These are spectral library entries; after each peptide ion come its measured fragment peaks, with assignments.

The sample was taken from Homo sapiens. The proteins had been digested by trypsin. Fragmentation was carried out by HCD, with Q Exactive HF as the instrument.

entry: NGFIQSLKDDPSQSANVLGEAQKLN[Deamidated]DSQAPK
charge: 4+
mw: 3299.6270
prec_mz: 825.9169
mz: [226.1547, 233.1651, 242.1498, 244.1652, 260.1024, 275.1027, 285.1563, 291.1449, 301.1306, 302.1124, 311.1714, 313.1493, 315.2013, 317.1605, 319.1396, 320.1192, 329.1819, 344.1945, 345.1553, 346.2084, 359.1558, 372.1873, 432.2237, 433.2128, 458.2386, 483.2221, 530.2941, 532.2706, 559.2729, 561.2744, 645.3267, 646.3593, 659.4098, 669.3235, 670.3052, 687.3252, 693.8492, 742.3783, 743.3702, 750.3885, 760.3436, 800.4115, 856.9396, 858.4655, 871.4154, 873.4317, 892.4618, 929.5023, 935.9739, 951.4701, 1000.4947, 1001.5223, 1016.5352, 1065.5500, 1092.0520, 1101.5234, 1118.5421, 1119.5355, 1143.5292, 1144.5583, 1145.5717, 1329.6729, 1386.6810, 1499.7588]
I: [10, 7, 12, 50, 10, 6, 6, 6, 7, 13, 9, 8, 12, 29, 100, 33, 13, 6, 30, 7, 9, 8, 9, 6, 6, 6, 23, 12, 15, 6, 20, 9, 6, 7, 13, 9, 10, 10, 6, 15, 26, 12, 9, 8, 9, 21, 6, 6, 16, 6, 7, 13, 8, 6, 6, 6, 10, 13, 6, 7, 9, 9, 15, 10]
ann: ["y2-18", null, "int. IQ", "y2", null, null, "int. ANV", "a3", "b3-18", "b3-17", "int. IQS-18", "int. PSQ", "y3", null, "b3", null, "int. IQS", null, null, null, "int. KDD", "int. SANV", "b4", null, null, null, "y5", null, null, null, "y6", null, null, null, null, null, "y13^2+", "b7-18", "b7-17", "y14^2+", "y7", null, "y16^2+", null, null, "y8", "y17^2+", null, "y18^2+", null, null, "y9", null, null, "y21^2+", "b10-17", "b10", "b10 isotope", null, null, null, "y12", "y13", "y14"]
Match probability: 0.99

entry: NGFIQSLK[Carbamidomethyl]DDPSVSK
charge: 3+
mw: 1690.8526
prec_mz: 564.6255
mz: [120.0806, 127.0497, 129.1019, 130.0854, 136.0753, 141.1017, 144.0763, 147.1123, 155.0805, 159.0908, 169.0965, 172.0711, 172.1073, 175.1186, 177.1013, 178.0527, 186.1229, 187.1069, 209.0911, 210.0251, 215.0801, 216.1336, 226.1176, 226.1541, 232.1396, 233.0913, 233.1645, 234.1440, 242.1493, 243.0761, 260.1029, 266.1249, 283.1406, 283.1760, 285.0871, 311.1721, 319.1391, 345.2234, 394.2100, 395.1671, 412.2214, 444.2216, 517.2967, 527.2465, 531.2474, 532.2573, 566.7960, 591.2861, 616.2942, 622.3154, 678.3187, 679.3184, 687.3634, 726.3497, 727.3335, 747.3483, 749.3553, 755.3547, 823.3754, 824.3855, 826.3943, 857.4365, 932.4726, 1132.5916]
I: [55, 9, 100, 8, 20, 11, 10, 11, 5, 7, 8, 18, 8, 11, 5, 17, 20, 12, 10, 5, 7, 5, 18, 6, 36, 6, 5, 27, 6, 7, 5, 6, 5, 18, 10, 5, 19, 12, 5, 6, 10, 7, 46, 12, 8, 5, 11, 12, 6, 12, 9, 9, 5, 6, 11, 8, 11, 5, 6, 8, 9, 6, 6, 8]
ann: ["imm(F)", null, "y1-18", "y1-17", null, null, "a2", "y1", null, null, null, "b2", null, null, null, null, null, null, null, null, null, "y2-18", null, null, null, null, null, "y2", null, null, null, null, null, null, null, null, "b3", null, null, null, null, null, "y5", null, null, null, "y10^2+", null, null, "y11-17^2+", null, null, "y12^2+", null, null, "y7", null, null, null, null, null, null, "y8", null]
Match probability: 0.85

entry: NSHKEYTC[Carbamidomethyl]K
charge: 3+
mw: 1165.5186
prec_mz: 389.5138
mz: [84.0449, 84.0812, 87.0557, 88.0397, 98.0240, 102.0552, 110.0714, 115.0505, 119.0816, 129.0658, 129.1022, 130.0862, 133.0429, 136.0756, 141.1021, 147.1126, 157.0606, 167.0924, 174.0870, 179.0483, 179.0924, 183.1132, 195.0879, 197.1034, 202.0828, 207.0874, 208.0714, 223.0622, 225.0977, 234.0926, 237.6076, 240.1349, 246.6127, 247.1069, 262.0854, 266.1609, 276.1331, 289.1314, 290.1181, 307.1427, 345.1643, 348.8225, 372.1606, 383.8366, 405.1878, 408.1904, 414.6999, 433.1812, 450.2096, 474.2158, 483.2296, 513.7269, 514.2171, 517.7390, 522.7303, 526.7446, 531.7387, 553.2458, 562.2216, 571.2537, 579.2513, 682.2883, 700.2955, 828.3894]
I: [19, 100, 61, 74, 4, 20, 48, 4, 9, 6, 75, 23, 17, 63, 5, 30, 9, 5, 11, 7, 10, 4, 4, 7, 4, 8, 9, 4, 32, 4, 6, 4, 4, 5, 11, 5, 4, 7, 5, 38, 4, 5, 4, 6, 5, 38, 5, 6, 10, 6, 12, 5, 4, 6, 11, 16, 4, 5, 5, 21, 6, 7, 13, 11]
ann: ["imm(E-18)", "imm(K-17)", "a1", null, null, "imm(E)", "imm(H)", null, null, null, "y1-18", "y1-17", "imm(C(cam))", "imm(Y)", null, "y1", null, null, "a2", null, null, null, null, "int. SH-28", "b2", "int. SH-18", null, null, "int. SH", "int. TC[Carbamidomethyl]-28", null, null, null, null, "int. TC[Carbamidomethyl]", "int. HK", null, "y2-18", "y2-17", "y2", null, null, null, "prec-17^3+", null, "y3", "y6^2+", null, "b4-17", null, "y7^2+", null, null, "y8-18^2+", null, "y8^2+", null, "y4-18", null, "y4", "b5-17", "y5-18", "y5", "y6"]
Match probability: 0.99

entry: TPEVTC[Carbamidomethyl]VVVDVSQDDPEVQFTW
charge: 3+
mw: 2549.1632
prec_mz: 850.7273
mz: [183.1490, 187.1080, 188.0704, 199.1078, 205.0971, 211.1432, 215.1027, 216.0983, 221.1284, 227.1026, 228.1344, 231.1125, 249.1228, 260.1394, 276.1341, 284.1245, 288.1334, 306.1444, 314.1713, 326.1717, 328.1507, 331.1263, 342.1295, 359.1723, 361.1550, 377.1822, 427.2172, 435.2039, 443.7221, 446.1518, 454.2297, 457.1559, 460.2213, 493.7578, 528.2729, 556.2214, 670.2843, 672.2502, 686.3193, 688.2997, 696.3624, 697.3541, 771.3127, 785.3845, 787.3695, 886.4396, 887.4300, 901.8047, 985.4902, 1098.5372, 1100.5238, 1108.0774, 1199.5951, 2120.2512]
I: [4, 16, 100, 19, 63, 5, 21, 20, 8, 67, 9, 6, 6, 5, 9, 5, 5, 64, 18, 47, 16, 8, 7, 6, 5, 7, 26, 6, 7, 20, 35, 15, 9, 9, 9, 6, 9, 6, 15, 28, 7, 8, 9, 16, 63, 47, 28, 9, 23, 6, 40, 7, 14, 7]
ann: [null, "int. VS", null, "b2", "y1", null, "int. VD", "int. SQ", "int. FT-28", "int. PE", "int. VQ", "int. FT-18", "int. FT", null, "int. QF", null, "y2-18", "y2", "int. VVD", "int. PEV", "b3", "int. SQD", "int. DPE", "int. C[Carbamidomethyl]VV", "int. VTC[Carbamidomethyl]", "int. QFT", "b4", "y3-18", null, "int. SQDD", "int. PEVQ", "int. DDPE", "int. VTC[Carbamidomethyl]V", null, "b5", null, "b6-18", null, "int. PEVTC[Carbamidomethyl]V", "b6", null, null, null, null, "b7", "b8", null, null, "b9", null, "b10", null, "b11", null]
Match probability: 0.99